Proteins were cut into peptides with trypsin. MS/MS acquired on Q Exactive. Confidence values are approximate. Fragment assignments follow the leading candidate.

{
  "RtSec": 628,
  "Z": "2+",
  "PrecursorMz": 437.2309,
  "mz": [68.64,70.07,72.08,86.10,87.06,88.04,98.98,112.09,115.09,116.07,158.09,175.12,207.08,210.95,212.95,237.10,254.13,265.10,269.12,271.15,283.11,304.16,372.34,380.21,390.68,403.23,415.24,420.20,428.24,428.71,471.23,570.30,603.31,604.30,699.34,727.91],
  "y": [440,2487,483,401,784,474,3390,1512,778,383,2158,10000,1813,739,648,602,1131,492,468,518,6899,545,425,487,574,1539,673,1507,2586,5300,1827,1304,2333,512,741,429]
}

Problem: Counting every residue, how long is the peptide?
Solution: Residues: 7.

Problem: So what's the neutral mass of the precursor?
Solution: 872.447 Da = 2 × (m/z − 1.00728).

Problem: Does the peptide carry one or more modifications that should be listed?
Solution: Nope.

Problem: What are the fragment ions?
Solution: 175.12 -> y1 +R | 304.16 -> y2 +E | 403.23 -> y3 +V | 603.31 -> y5 +AE | 380.21 -> y6++ +R | 271.15 -> b2 +NR | 471.23 -> b4 +AE | 570.30 -> b5 +V | 699.34 -> b6 +E | 158.09 -> y1-NH3 | 254.13 -> b2-NH3 | 87.06 -> a1 | 428.71 -> prec-NH3++ | 72.08 -> Imm-V | 112.09 -> Imm-R-NH3

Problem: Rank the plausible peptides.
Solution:
#1 NRAEVER | 0.99

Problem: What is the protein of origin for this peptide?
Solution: Probable non-ribosomal peptide synthetase (PA2402, Q9I179), residues 2857 to 2863.

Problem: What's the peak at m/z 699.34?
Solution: For m/z 699.34, the assignment is b6: the first 6 residues (NRAEVE), charge 1+.

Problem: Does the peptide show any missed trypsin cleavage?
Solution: Missed after R2; count 1.

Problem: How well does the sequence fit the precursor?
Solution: Theoretical m/z 437.2305; mass error +0.9 ppm.